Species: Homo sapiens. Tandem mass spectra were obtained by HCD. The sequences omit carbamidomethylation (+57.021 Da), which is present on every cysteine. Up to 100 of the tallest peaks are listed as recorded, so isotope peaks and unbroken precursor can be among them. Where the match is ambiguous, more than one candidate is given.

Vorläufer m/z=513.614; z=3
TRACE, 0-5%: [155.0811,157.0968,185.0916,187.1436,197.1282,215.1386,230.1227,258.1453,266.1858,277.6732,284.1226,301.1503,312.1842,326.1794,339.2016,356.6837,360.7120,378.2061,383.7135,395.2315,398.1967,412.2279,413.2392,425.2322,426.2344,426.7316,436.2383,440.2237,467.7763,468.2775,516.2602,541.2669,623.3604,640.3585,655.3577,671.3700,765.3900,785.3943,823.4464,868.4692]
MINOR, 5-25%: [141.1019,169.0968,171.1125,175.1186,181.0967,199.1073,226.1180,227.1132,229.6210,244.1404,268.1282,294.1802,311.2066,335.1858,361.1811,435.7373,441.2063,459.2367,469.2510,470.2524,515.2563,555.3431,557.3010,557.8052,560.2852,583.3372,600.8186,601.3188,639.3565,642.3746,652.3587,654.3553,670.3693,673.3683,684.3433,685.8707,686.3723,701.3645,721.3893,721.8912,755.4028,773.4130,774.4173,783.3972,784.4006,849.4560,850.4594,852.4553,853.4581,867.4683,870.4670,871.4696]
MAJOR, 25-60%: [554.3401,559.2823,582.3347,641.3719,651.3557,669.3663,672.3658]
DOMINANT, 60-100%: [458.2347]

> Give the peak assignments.
175.1186 [y1]; 361.1811 [y3]; 181.0967 [y3(2+)]; 458.2347 [y4]; 229.6210 [y4(2+)]; 559.2823 [y5]; 672.3658 [y6]; 773.4130 [y7]; 870.4670 [y8]; 435.7373 [y8(2+)]; 244.1404 [b2]; 412.2279 [b4]; 469.2510 [b5]; 582.3347 [b6]; 669.3663 [b7]; 335.1858 [b7(2+)]; 383.7135 [b8(2+)]; 867.4683 [b9]; 440.2237 [y4-H2O]; 441.2063 [y4-NH3]; 541.2669 [y5-H2O]; 654.3553 [y6-H2O]; 755.4028 [y7-H2O]; 378.2061 [y7-H2O(2+)]; 852.4553 [y8-H2O]; 227.1132 [b2-NH3]; 651.3557 [b7-H2O]; 326.1794 [b7-H2O(2+)]; 849.4560 [b9-H2O]; 425.2322 [b9-H2O(2+)]; 554.3401 [a6]; 641.3719 [a7]; 141.1019 [PA-CO internal]; 155.0811 [PG internal]; 157.0968 [SP-CO internal]; 169.0968 [PA internal]; 171.1125 [GL internal]; 185.0916 [SP internal]; 187.1436 [TL-CO internal]; 197.1282 [TL-H2O internal]; 199.1073 [PT internal]; 215.1386 [TL internal]; 226.1180 [PAG internal]; 258.1453 [GLS internal]; 284.1226 [PGE internal]; 339.2016 [PAGL internal]; 413.2392 [PTLT internal]; 426.2344 [PAGLS internal]; 230.1227 [y4(2+) M+1]; 436.2383 [y8(2+) M+1]; 459.2367 [y4 M+1]; 470.2524 [b5 M+1]; 555.3431 [a6 M+1]; 560.2852 [y5 M+1]; 583.3372 [b6 M+1]; 642.3746 [a7 M+1]; 652.3587 [b7-H2O M+1]; 655.3577 [y6-H2O M+1]; 670.3693 [b7 M+1]; 671.3700 [b7 M+2]; 673.3683 [y6 M+1]; 774.4173 [y7 M+1]; 850.4594 [b9-H2O M+1]; 853.4581 [y8-H2O M+1]; 868.4692 [b9 M+1]; 871.4696 [y8 M+1]

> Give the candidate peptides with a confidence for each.
SRPAGLSPTLTPGER (0.99)

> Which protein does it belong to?
Transcription cofactor vestigial-like protein 4 (VGLL4, Q14135), residues 143 to 157.